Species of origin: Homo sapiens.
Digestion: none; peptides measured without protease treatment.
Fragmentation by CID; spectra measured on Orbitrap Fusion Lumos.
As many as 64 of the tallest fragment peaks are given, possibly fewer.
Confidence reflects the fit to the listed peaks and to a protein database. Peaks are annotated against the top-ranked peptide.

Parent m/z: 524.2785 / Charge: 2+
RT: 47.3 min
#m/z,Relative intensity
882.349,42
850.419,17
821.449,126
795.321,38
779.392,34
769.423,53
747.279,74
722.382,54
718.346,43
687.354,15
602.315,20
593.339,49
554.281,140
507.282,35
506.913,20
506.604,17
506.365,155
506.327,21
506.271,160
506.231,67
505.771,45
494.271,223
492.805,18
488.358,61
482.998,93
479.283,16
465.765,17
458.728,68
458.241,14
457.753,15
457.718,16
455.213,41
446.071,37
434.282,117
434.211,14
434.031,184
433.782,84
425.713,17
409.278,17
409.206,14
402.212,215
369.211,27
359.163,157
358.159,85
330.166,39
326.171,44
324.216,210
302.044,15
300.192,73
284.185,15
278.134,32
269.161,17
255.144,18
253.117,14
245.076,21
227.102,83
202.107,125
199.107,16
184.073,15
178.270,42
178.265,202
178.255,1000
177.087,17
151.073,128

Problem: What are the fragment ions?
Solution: y2 +HL = 269.161; y4 +PQ = 494.271; y5 +V = 593.339; y6 +E = 722.382; y7 +V = 821.449; b2 +PE = 227.102; b3 +V = 326.171; b4 +E = 455.213; b5 +V = 554.281; b7 +PQ = 779.392; b8++ +H = 458.728; a2 = 199.107

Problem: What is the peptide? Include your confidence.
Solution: PEVEVPQHL
Confidence in the match: confident, 99%

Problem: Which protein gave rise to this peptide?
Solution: Nucleobindin-1 (NUCB1, Q02818), residues 453 to 461.